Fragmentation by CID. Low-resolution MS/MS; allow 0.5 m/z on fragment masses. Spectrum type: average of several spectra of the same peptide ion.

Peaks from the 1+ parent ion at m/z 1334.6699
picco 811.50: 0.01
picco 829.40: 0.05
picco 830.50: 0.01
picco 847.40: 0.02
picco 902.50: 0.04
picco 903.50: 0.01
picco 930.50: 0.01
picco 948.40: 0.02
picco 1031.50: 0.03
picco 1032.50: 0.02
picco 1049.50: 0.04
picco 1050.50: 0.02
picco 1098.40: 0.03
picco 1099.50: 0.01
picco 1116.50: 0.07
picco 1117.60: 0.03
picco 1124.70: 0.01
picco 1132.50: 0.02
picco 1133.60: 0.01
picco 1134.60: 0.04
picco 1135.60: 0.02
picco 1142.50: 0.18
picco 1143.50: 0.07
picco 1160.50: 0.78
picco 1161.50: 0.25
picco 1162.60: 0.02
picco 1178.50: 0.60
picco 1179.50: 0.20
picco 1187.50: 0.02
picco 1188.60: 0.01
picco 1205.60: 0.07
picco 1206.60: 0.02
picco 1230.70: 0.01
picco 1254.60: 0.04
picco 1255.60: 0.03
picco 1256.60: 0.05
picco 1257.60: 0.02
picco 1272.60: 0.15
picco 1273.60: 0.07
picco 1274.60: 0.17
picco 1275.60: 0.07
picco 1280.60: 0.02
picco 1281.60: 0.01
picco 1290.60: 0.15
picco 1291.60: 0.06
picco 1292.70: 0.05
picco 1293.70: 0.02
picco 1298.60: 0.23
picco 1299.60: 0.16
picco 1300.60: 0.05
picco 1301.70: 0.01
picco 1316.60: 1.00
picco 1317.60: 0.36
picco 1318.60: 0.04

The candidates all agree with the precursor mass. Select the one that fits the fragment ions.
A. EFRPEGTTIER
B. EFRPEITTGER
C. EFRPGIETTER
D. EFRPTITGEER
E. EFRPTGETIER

Candidate C. Tally of matched b and y ions: 4 for A, 4 for B, 6 for C, 4 for D and 4 for E.

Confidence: very high
Labelled peaks:
1316.60,parent-H2O
1160.50,b10
1161.50,b10 isotope
1142.50,b10-H2O
1143.50,b10-H2O isotope